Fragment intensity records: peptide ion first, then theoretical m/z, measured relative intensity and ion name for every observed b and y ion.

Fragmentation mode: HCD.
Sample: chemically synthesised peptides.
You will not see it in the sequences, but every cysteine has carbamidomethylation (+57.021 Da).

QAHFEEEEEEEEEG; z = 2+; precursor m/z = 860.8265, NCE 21
200.10|1[b2] 205.08|17[y2] 334.12|16[y3] 337.16|2[b3] 463.17|11[y4] 484.23|1[b4]
500.70|1[b8²⁺] 565.23|7[b9²⁺] 592.21|7[y5] 613.27|5[b5] 629.75|25[b10²⁺] 694.27|58[b11²⁺]
721.25|5[y6] 742.32|7[b6] 758.79|100[b12²⁺] 823.31|86[b13²⁺] 850.29|3[y7] 871.36|11[b7]
979.34|2[y8] 1000.40|15[b8] 1108.38|1[y9] 1129.44|21[b9] 1258.49|27[b10] 1384.49|1[y11]
1387.53|28[b11] 1516.57|17[b12]

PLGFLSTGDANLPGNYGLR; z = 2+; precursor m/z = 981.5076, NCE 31
175.12|8[y1] 211.14|19[b2] 268.17|35[b3] 288.20|2[y2] 345.22|11[y3] 415.23|44[b4]
502.27|3[y9²⁺] 508.29|5[y4] 528.32|21[b5] 615.35|8[b6] 622.33|2[y5] 679.35|7[y6]
716.40|3[b7] 773.42|1[b8] 776.40|100[y7] 876.44|2[y17²⁺] 888.45|7[b9] 889.49|18[y8]
932.98|2[y18²⁺] 959.48|3[b10] 1003.53|15[y9] 1073.53|5[b11] 1074.57|27[y10] 1186.61|10[b12]
1189.60|10[y11] 1246.62|31[y12] 1347.67|27[y13] 1434.70|53[y14] 1547.78|20[y15] 1694.85|3[y16]
1751.87|7[y17]

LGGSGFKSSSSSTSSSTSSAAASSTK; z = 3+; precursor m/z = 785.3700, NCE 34
147.11|10[y1] 171.11|27[b2] 228.13|14[b3] 248.16|12[y2] 315.17|11[b4] 335.19|28[y3]
372.19|6[b5] 422.22|51[y4] 493.26|49[y5] 498.24|5[b11²⁺] 519.26|16[b6] 541.76|6[b12²⁺]
564.30|48[y6] 635.34|45[y7] 647.35|9[b7] 722.37|69[y8] 767.35|5[y17²⁺] 809.40|100[y9]
821.42|11[b9] 908.45|15[b10] 910.45|84[y10] 995.48|19[b11] 997.48|75[y11] 1082.51|18[b12]
1084.51|46[y12] 1121.01|7[y25²⁺] 1171.54|34[y13] 1183.56|9[b13] 1272.59|5[y14]

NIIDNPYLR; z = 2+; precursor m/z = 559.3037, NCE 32
175.12|6[y1] 228.13|28[b2] 274.66|1[y4²⁺] 288.20|2[y2] 331.68|1[y5²⁺] 341.22|4[b3]
445.74|1[y7²⁺] 451.27|1[y3] 456.25|1[b4] 548.32|19[y4] 570.29|1[b5] 662.36|41[y5]
777.39|50[y6] 890.47|100[y7] 1003.56|1[y8]

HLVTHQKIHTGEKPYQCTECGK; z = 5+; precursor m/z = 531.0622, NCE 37
147.11|35[y1] 204.13|37[y2] 251.15|100[b2] 294.67|14[b5²⁺] 350.22|18[b3] 358.70|19[b6²⁺]
364.16|70[y3] 365.55|21[b9³⁺] 399.23|11[b10³⁺] 451.27|24[b4] 461.25|30[b12³⁺] 493.21|27[y4]
547.81|21[b9²⁺] 588.33|16[b5] 594.26|43[y5] 754.29|51[y6] 1142.46|21[y9]

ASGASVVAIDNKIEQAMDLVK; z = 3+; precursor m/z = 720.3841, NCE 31
147.11|23[y1] 159.08|26[b2] 216.10|27[b3] 246.18|11[y2] 287.14|25[b4] 359.27|12[y3]
374.17|7[b5] 473.24|12[b6] 474.29|6[y4] 572.30|9[b7] 587.83|5[y10²⁺] 605.33|11[y5]
643.34|4[b8] 644.85|10[y11²⁺] 676.37|13[y6] 702.36|27[y12²⁺] 758.91|38[y13²⁺] 794.42|95[y14²⁺]
804.43|11[y7] 843.96|100[y15²⁺] 893.49|37[y16²⁺] 933.47|27[y8] 937.01|61[y17²⁺] 972.53|12[y18²⁺]
1001.04|36[y19²⁺] 1044.55|11[y20²⁺] 1046.56|21[y9] 1174.65|6[y10] 1288.69|6[y11] 1403.72|10[y12]
1516.80|5[y13]

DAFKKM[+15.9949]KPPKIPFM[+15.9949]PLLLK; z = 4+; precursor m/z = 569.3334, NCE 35
147.11|91[y1] 187.07|28[b2] 187.14|15[y3²⁺] 260.20|41[y2] 292.21|19[y5²⁺] 334.14|7[b3]
365.73|4[y6²⁺] 369.19|3[b6²⁺] 373.28|24[y3] 396.56|3[b10³⁺] 433.23|35[b7²⁺] 434.25|11[b11³⁺]
439.26|2[y7²⁺] 466.60|13[b12³⁺] 470.62|21[y12³⁺] 481.76|14[b8²⁺] 486.36|9[y4] 487.79|42[y8²⁺]
515.63|14[b13³⁺] 562.33|10[y14³⁺] 564.64|41[b14³⁺] 583.42|100[y5] 590.33|10[b5] 594.33|12[b10²⁺]
596.99|22[b15³⁺] 605.03|4[y15³⁺] 634.68|12[b16³⁺] 647.73|5[y16³⁺] 650.88|23[b11²⁺] 656.91|16[y11²⁺]
672.38|5[b17³⁺] 696.75|17[y17³⁺] 699.40|5[b12²⁺] 705.43|45[y12²⁺] 730.45|13[y6] 737.37|4[b6]
772.94|11[b13²⁺] 846.45|16[b14²⁺] 865.46|6[b7] 877.52|5[y7] 974.57|23[y8] 1087.66|4[y9]

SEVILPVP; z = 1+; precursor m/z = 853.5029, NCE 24
312.19|84[y3] 316.15|28[b3] 425.28|24[y4] 429.23|100[b4] 542.32|86[b5] 639.37|22[b6]
738.44|39[b7]

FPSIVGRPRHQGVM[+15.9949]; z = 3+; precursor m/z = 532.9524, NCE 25
166.05|15[y1] 245.13|19[b2] 265.12|1[y2] 322.14|1[y3] 332.16|3[b3] 379.22|1[b7²⁺]
445.24|2[b4] 450.20|1[y4] 527.27|25[y9²⁺] 544.31|1[b5] 574.33|1[b10²⁺] 576.81|20[y10²⁺]
633.35|14[y11²⁺] 638.36|1[b11²⁺] 666.87|1[b12²⁺] 676.86|100[y12²⁺] 716.40|11[b13²⁺] 725.39|41[y13²⁺]

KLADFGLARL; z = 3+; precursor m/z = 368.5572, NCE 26
132.10|5[y1] 236.67|7[y4²⁺] 242.19|2[b2] 288.20|6[y2] 313.22|5[b3] 316.67|2[b6²⁺]
359.24|100[y3] 428.25|52[b4] 472.32|36[y4] 529.35|46[y5] 575.32|9[b5] 632.34|25[b6]

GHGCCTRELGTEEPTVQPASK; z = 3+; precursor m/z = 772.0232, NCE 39
147.11|17[y1] 195.09|100[b2] 234.14|54[y2] 252.11|12[b3] 305.18|19[y3] 402.23|75[y4]
412.14|4[b4] 479.68|6[b8²⁺] 530.29|3[y5] 536.23|5[b9²⁺] 564.74|5[b10²⁺] 615.26|7[b11²⁺]
629.36|5[y6] 679.78|12[b12²⁺] 744.30|22[b13²⁺] 827.46|9[y8] 843.35|5[b15²⁺] 958.36|3[b8]
1071.45|4[b9] 1128.47|3[b10] 1358.56|6[b12] 1487.60|11[b13]